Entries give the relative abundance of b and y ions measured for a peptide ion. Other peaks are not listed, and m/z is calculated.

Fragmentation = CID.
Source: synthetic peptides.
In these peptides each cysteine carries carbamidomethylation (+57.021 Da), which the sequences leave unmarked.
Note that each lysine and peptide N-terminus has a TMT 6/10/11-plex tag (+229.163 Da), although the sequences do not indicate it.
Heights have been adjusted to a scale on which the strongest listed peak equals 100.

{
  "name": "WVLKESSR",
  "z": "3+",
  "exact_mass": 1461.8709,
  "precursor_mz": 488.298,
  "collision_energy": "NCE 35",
  "mz": [175.119, 262.151, 349.183, 416.250, 418.245, 474.787, 478.226, 493.334, 515.318, 524.322, 557.855, 601.371, 628.402, 644.887],
  "int": [9.0, 1.0, 31.0, 11.0, 3.0, 10.0, 14.0, 17.0, 12.0, 25.0, 100.0, 32.0, 4.0, 38.0],
  "label": ["y1", "y2", "y3", "b1", "y5++", "y6++", "y4", "b4++", "b2", "y7++", "b5++", "b6++", "b3", "b7++"]
}

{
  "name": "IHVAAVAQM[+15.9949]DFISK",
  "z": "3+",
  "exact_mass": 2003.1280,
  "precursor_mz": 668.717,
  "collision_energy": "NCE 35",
  "mz": [290.194, 325.713, 343.254, 361.232, 362.234, 376.276, 410.766, 446.284, 463.308, 480.313, 493.265, 510.314, 557.294, 576.392, 579.382, 583.831, 592.813, 641.345, 642.347, 650.419, 713.384, 714.879, 721.456, 723.460, 762.918, 771.421, 814.937, 820.524, 831.448, 838.487, 891.561, 985.523, 1019.620, 1113.581, 1184.618],
  "int": [2.0, 7.0, 1.0, 14.0, 7.0, 22.0, 14.0, 11.0, 87.0, 4.0, 6.0, 16.0, 7.0, 41.0, 3.0, 37.0, 10.0, 52.0, 15.0, 5.0, 1.0, 81.0, 7.0, 17.0, 4.0, 100.0, 24.0, 21.0, 2.0, 20.0, 11.0, 9.0, 4.0, 3.0, 3.0],
  "label": ["b3++", "b4++", "b1", "b5++", "y4++", "y1", "b6++", "b7++", "y2", "b2", "y6++", "b8++", "y7++", "y3", "b3", "b9++", "y8++", "b10++", "y9++", "b4", "y11++", "b11++", "b5", "y4", "y12++", "b12++", "b13++", "b6", "y13++", "y5", "b7", "y6", "b8", "y7", "y8"]
}

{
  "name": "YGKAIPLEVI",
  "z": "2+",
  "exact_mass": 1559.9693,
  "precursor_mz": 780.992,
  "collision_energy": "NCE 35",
  "mz": [393.234, 496.321, 544.847, 570.350, 601.389, 665.910, 683.434, 715.445, 807.513, 878.550, 991.634, 1168.750, 1201.771, 1330.813],
  "int": [3.0, 79.0, 3.0, 17.0, 18.0, 100.0, 1.0, 63.0, 4.0, 16.0, 63.0, 3.0, 2.0, 2.0],
  "label": ["b1", "b5++", "b6++", "y5", "b7++", "b8++", "y6", "b9++", "b3", "b4", "b5", "y9", "b7", "b8"]
}

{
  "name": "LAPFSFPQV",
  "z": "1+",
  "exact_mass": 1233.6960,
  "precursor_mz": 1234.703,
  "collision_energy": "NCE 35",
  "mz": [343.254, 414.291, 490.266, 511.344, 658.413, 745.445, 821.419, 892.513, 989.566, 1117.624],
  "int": [1.0, 13.0, 1.0, 1.0, 12.0, 32.0, 19.0, 100.0, 2.0, 18.0],
  "label": ["b1", "b2", "y4", "b3", "b4", "b5", "y7", "b6", "b7", "b8"]
}

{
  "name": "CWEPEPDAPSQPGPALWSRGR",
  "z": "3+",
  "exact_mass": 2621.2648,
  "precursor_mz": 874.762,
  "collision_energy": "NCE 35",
  "mz": [390.201, 548.804, 576.280, 705.323, 740.394, 845.474, 846.434, 931.418, 959.482, 1024.003, 1096.601, 1117.043, 1143.498, 1196.073, 1214.535, 1224.660],
  "int": [2.0, 3.0, 2.0, 18.0, 100.0, 1.0, 11.0, 12.0, 8.0, 1.0, 2.0, 3.0, 25.0, 1.0, 3.0, 2.0],
  "label": ["b1", "y10++", "b2", "b3", "y14++", "y7", "y16++", "b5", "y18++", "y19++", "y10", "y20++", "b7", "b19++", "b8", "y11"]
}

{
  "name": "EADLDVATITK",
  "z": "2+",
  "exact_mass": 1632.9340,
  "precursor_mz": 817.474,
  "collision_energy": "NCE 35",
  "mz": [359.213, 376.276, 430.250, 431.284, 477.323, 545.277, 590.407, 658.361, 691.455, 762.492, 773.388, 861.561, 872.456, 943.493, 976.588, 1044.541, 1089.672, 1157.625, 1204.699, 1258.673, 1275.736],
  "int": [14.0, 15.0, 7.0, 2.0, 28.0, 83.0, 11.0, 10.0, 23.0, 33.0, 100.0, 70.0, 20.0, 18.0, 16.0, 7.0, 54.0, 6.0, 9.0, 5.0, 11.0],
  "label": ["b1", "y1", "b2", "y6++", "y2", "b3", "y3", "b4", "y4", "y5", "b5", "y6", "b6", "b7", "y7", "b8", "y8", "b9", "y9", "b10", "y10"]
}

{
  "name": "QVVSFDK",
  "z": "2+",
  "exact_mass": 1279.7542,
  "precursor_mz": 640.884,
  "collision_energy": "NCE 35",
  "mz": [358.229, 376.276, 457.297, 491.303, 556.366, 643.398, 725.403, 790.466, 824.472, 905.493, 923.540],
  "int": [53.0, 92.0, 51.0, 13.0, 46.0, 4.0, 60.0, 6.0, 62.0, 100.0, 62.0],
  "label": ["b1", "y1", "b2", "y2", "b3", "b4", "y4", "b5", "y5", "b6", "y6"]
}

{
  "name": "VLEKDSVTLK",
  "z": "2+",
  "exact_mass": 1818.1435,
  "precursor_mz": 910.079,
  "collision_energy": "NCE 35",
  "mz": [329.239, 376.276, 442.323, 489.360, 522.329, 565.845, 571.365, 590.407, 615.379, 624.900, 665.903, 689.476, 722.445, 745.963, 776.508, 891.535, 928.623, 1043.650, 1130.682, 1229.751, 1248.793, 1330.798, 1377.835, 1443.882, 1490.919],
  "int": [7.0, 30.0, 7.0, 15.0, 11.0, 2.0, 12.0, 20.0, 6.0, 15.0, 8.0, 12.0, 9.0, 24.0, 92.0, 43.0, 12.0, 100.0, 9.0, 20.0, 17.0, 11.0, 10.0, 14.0, 19.0],
  "label": ["b1", "y1", "b2", "y2", "b5++", "b6++", "b3", "y3", "b7++", "y7++", "b8++", "y4", "b9++", "y9++", "y5", "y6", "b4", "b5", "b6", "b7", "y7", "b8", "y8", "b9", "y9"]
}

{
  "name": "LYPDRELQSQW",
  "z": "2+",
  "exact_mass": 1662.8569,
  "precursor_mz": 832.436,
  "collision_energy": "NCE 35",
  "mz": [343.254, 437.753, 502.274, 506.318, 558.816, 622.845, 661.330, 666.361, 718.397, 730.391, 874.498, 946.474, 1003.541, 1061.501, 1116.625, 1158.554, 1244.684, 1321.617, 1331.716, 1459.774],
  "int": [19.0, 2.0, 3.0, 29.0, 3.0, 12.0, 1.0, 9.0, 43.0, 100.0, 3.0, 51.0, 3.0, 2.0, 6.0, 42.0, 11.0, 26.0, 5.0, 3.0],
  "label": ["b1", "b5++", "b6++", "b2", "b7++", "b8++", "y5", "b9++", "b4", "b10++", "b5", "y7", "b6", "y8", "b7", "y9", "b8", "y10", "b9", "b10"]
}

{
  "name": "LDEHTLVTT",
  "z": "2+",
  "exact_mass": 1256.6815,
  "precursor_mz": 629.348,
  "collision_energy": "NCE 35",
  "mz": [221.113, 320.182, 362.695, 413.219, 433.266, 458.281, 469.761, 519.295, 534.313, 569.819, 724.383, 800.415, 825.430, 938.514, 1037.583],
  "int": [1.0, 1.0, 2.0, 17.0, 2.0, 8.0, 51.0, 100.0, 2.0, 39.0, 5.0, 2.0, 4.0, 7.0, 6.0],
  "label": ["y2", "y3", "b4++", "b5++", "y4", "b2", "b6++", "b7++", "y5", "b8++", "b4", "y7", "b5", "b6", "b7"]
}